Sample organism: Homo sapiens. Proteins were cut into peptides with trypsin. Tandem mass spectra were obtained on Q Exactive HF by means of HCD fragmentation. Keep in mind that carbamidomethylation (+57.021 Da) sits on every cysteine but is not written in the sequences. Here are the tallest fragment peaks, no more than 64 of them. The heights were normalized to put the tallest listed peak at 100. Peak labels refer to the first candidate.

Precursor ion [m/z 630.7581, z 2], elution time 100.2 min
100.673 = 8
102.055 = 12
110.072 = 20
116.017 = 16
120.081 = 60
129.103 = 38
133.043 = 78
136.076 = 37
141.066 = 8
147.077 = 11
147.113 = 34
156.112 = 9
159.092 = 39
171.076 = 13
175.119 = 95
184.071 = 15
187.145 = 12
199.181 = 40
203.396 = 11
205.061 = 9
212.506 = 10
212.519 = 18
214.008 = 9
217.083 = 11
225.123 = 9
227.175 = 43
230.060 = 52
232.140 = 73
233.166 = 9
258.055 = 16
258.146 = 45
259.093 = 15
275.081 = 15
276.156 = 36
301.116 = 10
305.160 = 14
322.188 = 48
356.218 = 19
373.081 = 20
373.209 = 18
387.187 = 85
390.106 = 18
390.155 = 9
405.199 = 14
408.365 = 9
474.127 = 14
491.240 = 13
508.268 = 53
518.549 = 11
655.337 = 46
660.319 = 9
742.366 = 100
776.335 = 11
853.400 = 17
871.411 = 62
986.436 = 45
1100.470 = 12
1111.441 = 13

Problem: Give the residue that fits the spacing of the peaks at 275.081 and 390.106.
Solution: The gap equals 115.025 and corresponds to aspartate (D), which has a residue mass of 115.027.

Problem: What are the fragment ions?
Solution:
y1 +R: 175.119
y2 +F: 322.188
y3 +W: 508.268
y4 +F: 655.337
y5 +S: 742.366
y6 +E: 871.411
y7 +D: 986.436
y8 +N: 1100.470
b2 +CN: 275.081
b3 +D: 390.106
y2-NH3: 305.160
y3-NH3: 491.240
y6-H2O: 853.400
b2-NH3: 258.055
b3-NH3: 373.081
a1: 133.043
ES internal: 217.083
Imm-E: 102.055
Imm-F: 120.081
Imm-W: 159.092

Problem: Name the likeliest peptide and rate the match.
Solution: CNDESFWFR
How sure: near certain, 99%